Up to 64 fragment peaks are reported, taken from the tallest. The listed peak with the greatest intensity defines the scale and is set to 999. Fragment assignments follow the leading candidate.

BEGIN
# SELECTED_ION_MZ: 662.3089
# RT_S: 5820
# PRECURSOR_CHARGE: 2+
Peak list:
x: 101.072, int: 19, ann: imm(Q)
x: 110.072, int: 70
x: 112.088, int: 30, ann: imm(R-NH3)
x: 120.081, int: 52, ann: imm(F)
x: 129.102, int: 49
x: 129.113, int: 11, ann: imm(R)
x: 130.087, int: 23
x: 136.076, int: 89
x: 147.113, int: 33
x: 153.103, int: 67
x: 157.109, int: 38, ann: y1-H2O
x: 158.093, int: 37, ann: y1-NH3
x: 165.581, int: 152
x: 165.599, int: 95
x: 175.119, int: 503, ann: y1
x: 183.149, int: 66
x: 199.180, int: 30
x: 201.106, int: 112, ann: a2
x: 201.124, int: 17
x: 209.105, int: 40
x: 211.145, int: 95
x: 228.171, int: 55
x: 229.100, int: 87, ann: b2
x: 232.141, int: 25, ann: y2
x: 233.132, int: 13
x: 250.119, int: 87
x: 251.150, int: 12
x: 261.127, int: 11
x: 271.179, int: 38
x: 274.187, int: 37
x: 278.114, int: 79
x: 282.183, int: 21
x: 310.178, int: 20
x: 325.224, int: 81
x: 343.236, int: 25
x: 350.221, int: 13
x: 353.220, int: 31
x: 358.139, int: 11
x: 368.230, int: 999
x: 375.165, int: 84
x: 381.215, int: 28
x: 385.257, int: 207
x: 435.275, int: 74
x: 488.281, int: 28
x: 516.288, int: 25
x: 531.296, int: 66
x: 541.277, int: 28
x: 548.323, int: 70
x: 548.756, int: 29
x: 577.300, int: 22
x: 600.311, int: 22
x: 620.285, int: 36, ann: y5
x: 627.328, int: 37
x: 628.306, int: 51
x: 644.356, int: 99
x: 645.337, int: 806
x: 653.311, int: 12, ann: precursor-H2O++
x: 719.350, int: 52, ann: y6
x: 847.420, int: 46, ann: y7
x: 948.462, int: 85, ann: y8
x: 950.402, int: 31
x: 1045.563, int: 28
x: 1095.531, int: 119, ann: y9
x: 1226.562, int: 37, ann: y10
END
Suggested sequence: PMFTQVC[+57.0215]VEGR
Confidence in the match: 90%
PTMs: carbamidomethylation on C7; Elemental formula: C56H90N16O17S2; Monoisotopic mass: 1322.6111 Da; Precursor error: -5.9 ppm; Cleavages seen: 8 of 10; Observed mass: 1322.603 Da; Residues whose order the peaks leave open: C7-E9

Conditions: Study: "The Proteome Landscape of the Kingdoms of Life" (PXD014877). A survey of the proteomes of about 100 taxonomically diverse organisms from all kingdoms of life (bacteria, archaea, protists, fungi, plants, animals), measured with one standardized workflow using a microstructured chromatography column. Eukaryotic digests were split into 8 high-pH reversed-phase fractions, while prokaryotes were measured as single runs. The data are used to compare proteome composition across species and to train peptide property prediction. Conditions of this sample: organism: Gallus gallus; fraction: high-pH fraction 7. The digestion used trypsin. Spectra were acquired by HCD fragmentation; the instrument was Q Exactive.